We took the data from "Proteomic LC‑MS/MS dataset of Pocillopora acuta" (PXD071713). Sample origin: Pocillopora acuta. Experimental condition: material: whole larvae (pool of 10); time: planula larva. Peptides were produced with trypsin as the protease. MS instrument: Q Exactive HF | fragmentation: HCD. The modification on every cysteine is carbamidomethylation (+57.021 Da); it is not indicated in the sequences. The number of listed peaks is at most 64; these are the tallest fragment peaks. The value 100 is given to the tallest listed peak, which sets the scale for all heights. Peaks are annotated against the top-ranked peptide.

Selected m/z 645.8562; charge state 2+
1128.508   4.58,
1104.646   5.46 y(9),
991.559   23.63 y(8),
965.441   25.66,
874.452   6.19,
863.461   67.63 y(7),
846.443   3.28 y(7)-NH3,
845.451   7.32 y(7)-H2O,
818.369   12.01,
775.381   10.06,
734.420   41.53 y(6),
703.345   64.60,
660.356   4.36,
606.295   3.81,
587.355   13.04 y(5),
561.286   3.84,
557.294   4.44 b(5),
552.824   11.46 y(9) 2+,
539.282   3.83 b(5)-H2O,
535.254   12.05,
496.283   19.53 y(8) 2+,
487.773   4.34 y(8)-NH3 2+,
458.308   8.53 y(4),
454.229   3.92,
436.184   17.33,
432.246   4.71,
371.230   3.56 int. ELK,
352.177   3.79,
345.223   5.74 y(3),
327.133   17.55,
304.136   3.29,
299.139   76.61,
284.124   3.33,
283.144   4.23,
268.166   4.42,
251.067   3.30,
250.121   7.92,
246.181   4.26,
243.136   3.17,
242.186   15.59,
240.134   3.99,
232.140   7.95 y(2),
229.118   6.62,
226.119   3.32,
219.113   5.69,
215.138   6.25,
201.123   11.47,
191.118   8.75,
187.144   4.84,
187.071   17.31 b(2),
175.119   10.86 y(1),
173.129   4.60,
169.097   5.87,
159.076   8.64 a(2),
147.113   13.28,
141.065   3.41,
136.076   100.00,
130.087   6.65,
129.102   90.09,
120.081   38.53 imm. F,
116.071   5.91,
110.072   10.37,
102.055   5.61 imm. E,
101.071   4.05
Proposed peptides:
* GELKEFEIIGR [99%]
Mods: none
Molecular formula: C58H95N15O18
Monoisotopic mass: 1289.6980 Da
Mass error: -0.1 ppm
Share of listed intensity explained: 34%
Bonds covered: 9 of 10
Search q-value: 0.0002
Measured neutral mass: 1289.698 Da
Stretches of unproven order: G1-E2